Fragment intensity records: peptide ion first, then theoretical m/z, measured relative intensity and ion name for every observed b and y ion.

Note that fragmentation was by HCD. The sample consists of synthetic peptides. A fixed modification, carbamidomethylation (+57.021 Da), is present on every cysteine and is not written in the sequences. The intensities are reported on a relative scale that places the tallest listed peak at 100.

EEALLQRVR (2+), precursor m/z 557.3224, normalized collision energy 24
428.2798 100 [y7²⁺] / 492.8011 57 [y8²⁺] / 175.1190 34 [y1] / 939.5258 24 [b8] / 443.2137 12 [b4] / 259.0925 6 [b2]
840.4574 6 [b7] / 330.1296 6 [b3] / 274.1874 5 [y2]

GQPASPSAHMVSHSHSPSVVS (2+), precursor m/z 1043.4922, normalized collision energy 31
950.9521 100 [y19²⁺] / 186.0873 57 [b2] / 488.2715 51 [y5] / 1645.7751 47 [y16] / 990.9709 30 [b20²⁺] / 941.4366 29 [b19²⁺]
441.2092 27 [b5] / 799.8600 26 [b16²⁺] / 823.3912 25 [y16²⁺] / 1390.6532 22 [y13] / 936.4534 21 [y9] / 575.3035 20 [y6]
1023.4854 20 [y10] / 756.3441 19 [b15²⁺] / 1511.6808 19 [b15] / 1598.7129 19 [b16] / 866.9072 18 [y17²⁺] / 283.1401 18 [b3]
1253.5942 18 [y12] / 891.9025 18 [b18²⁺] / 964.4305 16 [b10] / 1063.4989 16 [b11] / 833.3900 16 [b9] / 1900.8970 15 [y19]
1732.8071 14 [y17] / 1122.5538 14 [y11] / 354.1772 13 [b4] / 1287.5898 11 [b13] / 1461.6903 11 [y14] / 1548.7224 7 [y15]
848.3865 7 [b17²⁺] / 696.3311 6 [b8]

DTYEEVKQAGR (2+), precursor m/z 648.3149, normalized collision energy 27
540.2776 100 [y9²⁺] / 559.3311 73 [y5] / 590.8015 69 [y10²⁺] / 658.3995 60 [y6] / 787.4421 55 [y7] / 431.2361 47 [y4]
916.4847 45 [y8] / 638.2304 31 [b5] / 458.7460 28 [y8²⁺] / 509.1878 22 [b4] / 303.1775 22 [y3] / 1079.5480 20 [y9]
217.0819 17 [b2] / 380.1452 12 [b3] / 232.1404 11 [y2] / 737.2988 9 [b6] / 394.2247 8 [y7²⁺] / 175.1190 6 [y1]
993.4524 5 [b8] / 1064.4895 3 [b9] / 329.7034 2 [y6²⁺] / 865.3938 1 [b7] / 1121.5110 1 [b10] / 280.1692 1 [y5²⁺]

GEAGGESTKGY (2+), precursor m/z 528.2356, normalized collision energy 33
187.0713 100 [b2] / 798.3629 71 [y8] / 869.4000 57 [y9] / 555.2773 42 [y5] / 741.3414 30 [y7] / 367.1976 26 [y3]
468.2453 14 [y4] / 258.1085 14 [b3] / 239.1026 11 [y2] / 315.1299 10 [b4] / 684.3199 10 [y6] / 182.0812 9 [y1]
435.2036 8 [y9²⁺] / 874.3901 4 [b10] / 399.6851 3 [y8²⁺] / 501.1940 2 [b6] / 372.1514 1 [b5] / 817.3687 1 [b9]
588.2260 1 [b7] / 371.1743 1 [y7²⁺] / 437.6987 1 [b10²⁺] / 342.6636 1 [y6²⁺]

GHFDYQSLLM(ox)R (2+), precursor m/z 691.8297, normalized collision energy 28
195.0876 100 [b2] / 1188.5718 67 [y9] / 1041.5034 33 [y8] / 342.1561 30 [b3] / 926.4764 17 [y7] / 457.1830 16 [b4]
763.4131 13 [y6] / 635.3545 13 [y5] / 663.3190 10 [y10²⁺] / 748.3049 8 [b6] / 620.2463 8 [b5] / 435.2384 6 [y3]
175.1190 5 [y1] / 948.4210 5 [b8] / 322.1544 4 [y2] / 1061.5051 4 [b9] / 548.3225 3 [y4] / 835.3369 2 [b7]

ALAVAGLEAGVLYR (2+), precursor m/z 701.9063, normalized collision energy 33
1048.5786 100 [y10] / 256.1656 88 [b3] / 977.5414 86 [y9] / 185.1284 50 [b2] / 807.4359 39 [y7] / 678.3933 28 [y6]
607.3562 21 [y5] / 1147.6470 20 [y11] / 355.2340 19 [b4] / 920.5200 16 [y8] / 1218.6841 15 [y12] / 175.1190 13 [y1]
451.2664 10 [y3] / 338.1823 8 [y2] / 483.2926 5 [b6] / 426.2711 4 [b5] / 550.3348 3 [y4] / 489.2744 2 [y9²⁺]